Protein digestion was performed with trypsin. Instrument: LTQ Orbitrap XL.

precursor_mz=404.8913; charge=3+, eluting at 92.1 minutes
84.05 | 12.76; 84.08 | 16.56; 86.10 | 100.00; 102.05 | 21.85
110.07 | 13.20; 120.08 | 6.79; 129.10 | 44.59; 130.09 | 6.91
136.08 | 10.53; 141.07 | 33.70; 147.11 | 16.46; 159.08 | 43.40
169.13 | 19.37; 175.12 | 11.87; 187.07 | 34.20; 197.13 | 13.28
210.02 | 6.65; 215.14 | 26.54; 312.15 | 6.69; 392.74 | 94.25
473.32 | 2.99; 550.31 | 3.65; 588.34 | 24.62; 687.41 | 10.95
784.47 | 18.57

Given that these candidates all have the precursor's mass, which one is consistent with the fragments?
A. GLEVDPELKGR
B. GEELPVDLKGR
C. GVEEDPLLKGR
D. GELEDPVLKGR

Pick B, GEELPVDLKGR. Matched b and y ion counts: 2 for A, 7 for B, 2 for C and 5 for D.

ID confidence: 0.99
Identified fragments:
ion	m/z
immonium E-H2O	84.05
immonium K-NH3	84.08
immonium L/I	86.10
immonium E	102.05
a2	159.08
int. PV-CO	169.13
y1	175.12
b2	187.07
int. PV	197.13
y7++	392.74
y4	473.32
y5	588.34
y6	687.41
y7	784.47